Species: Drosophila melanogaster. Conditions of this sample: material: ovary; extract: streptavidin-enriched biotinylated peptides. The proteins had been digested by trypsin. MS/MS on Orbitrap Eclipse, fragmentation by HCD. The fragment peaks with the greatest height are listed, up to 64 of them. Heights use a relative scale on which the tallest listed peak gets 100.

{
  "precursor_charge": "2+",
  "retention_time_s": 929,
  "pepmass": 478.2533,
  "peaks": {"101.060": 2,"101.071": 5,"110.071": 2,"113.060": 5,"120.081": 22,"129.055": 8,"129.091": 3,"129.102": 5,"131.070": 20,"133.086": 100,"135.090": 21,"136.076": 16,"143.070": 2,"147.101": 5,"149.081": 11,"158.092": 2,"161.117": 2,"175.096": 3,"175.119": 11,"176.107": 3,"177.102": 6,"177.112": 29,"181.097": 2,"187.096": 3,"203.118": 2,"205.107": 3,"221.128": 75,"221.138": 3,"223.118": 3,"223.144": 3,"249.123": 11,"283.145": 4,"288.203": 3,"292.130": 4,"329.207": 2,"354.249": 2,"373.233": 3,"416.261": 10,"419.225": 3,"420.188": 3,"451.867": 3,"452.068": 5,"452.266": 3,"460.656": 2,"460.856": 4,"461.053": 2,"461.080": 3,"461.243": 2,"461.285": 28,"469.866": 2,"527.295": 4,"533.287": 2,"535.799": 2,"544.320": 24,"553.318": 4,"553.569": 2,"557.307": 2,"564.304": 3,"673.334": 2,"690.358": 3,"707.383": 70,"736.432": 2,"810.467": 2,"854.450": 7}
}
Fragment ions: 175.12 [y1], 288.20 [y2], 416.26 [y3], 544.32 [y4], 707.38 [y5], 854.45 [y6], 249.12 [b2], 158.09 [y1-NH3], 527.30 [y4-NH3], 690.36 [y5-NH3], 221.13 [a2], 292.13 [internal-YQ], 420.19 [internal-YQQ], 101.07 [immonium Q], 120.08 [immonium F], 136.08 [immonium Y]
Putative peptide: TFYQQLR
Conf.: 0.99
Mods: none
Elemental formula: C44H66N12O12
Theoretical neutral mass: 954.4923 Da
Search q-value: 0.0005
Observed mass: 954.492 Da
Order not shown by the fragments: none